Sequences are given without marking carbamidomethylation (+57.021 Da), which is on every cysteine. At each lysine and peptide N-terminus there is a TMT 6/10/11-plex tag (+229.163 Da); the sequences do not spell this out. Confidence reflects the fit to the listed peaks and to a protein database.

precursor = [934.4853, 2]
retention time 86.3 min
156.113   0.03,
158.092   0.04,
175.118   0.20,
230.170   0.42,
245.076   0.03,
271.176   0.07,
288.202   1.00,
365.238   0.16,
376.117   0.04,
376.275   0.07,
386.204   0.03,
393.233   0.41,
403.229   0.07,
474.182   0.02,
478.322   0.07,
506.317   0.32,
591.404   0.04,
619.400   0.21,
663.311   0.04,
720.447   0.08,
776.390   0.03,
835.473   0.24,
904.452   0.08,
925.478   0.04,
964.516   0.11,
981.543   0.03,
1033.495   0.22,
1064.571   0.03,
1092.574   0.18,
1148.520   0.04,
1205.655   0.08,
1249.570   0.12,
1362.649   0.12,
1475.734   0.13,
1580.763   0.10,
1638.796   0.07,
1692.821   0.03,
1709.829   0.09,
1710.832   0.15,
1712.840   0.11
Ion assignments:
175.12 → y1+ +R
288.20 → y2+ +L
403.23 → y3+ +D
663.31 → y5+ +ME
776.39 → y6+ +I
904.45 → y7+ +Q
1033.50 → y8+ +E
1148.52 → y9+ +D
1249.57 → y10+ +T
1362.65 → y11+ +L
1475.73 → y12+ +L
393.23 → b1+ +Y
506.32 → b2+ +L
619.40 → b3+ +L
720.45 → b4+ +T
835.47 → b5+ +D
964.52 → b6+ +E
1092.57 → b7+ +Q
1205.66 → b8+ +I
1580.76 → b11+ +MED
158.09 → y1-NH3+
271.18 → y2-NH3+
386.20 → y3-NH3+
365.24 → a1+
478.32 → a2+
591.40 → a3+
925.48 → prec-H2O++
245.08 → internal DE
376.12 → internal MED
474.18 → internal TDEQ
230.17 → cleaved tag
Peptide call: YLLTDEQIMEDLR - very high
PTMs: only the fixed ones
Calculated mass: 1866.9600 Da
Error: -2.1 ppm
Matched intensity: 89%
Cleavage: one end was not made by the enzyme
Stretches of unproven order: M9-E10

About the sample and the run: The study covers Homo sapiens and Mus musculus. Sample details: method: TMT isobaric labelling, high pH reversed-phase fractionation, nanoLC-MS/MS DDA; fraction: fraction 10. The digesting enzyme was trypsin. The fragmentation method was HCD.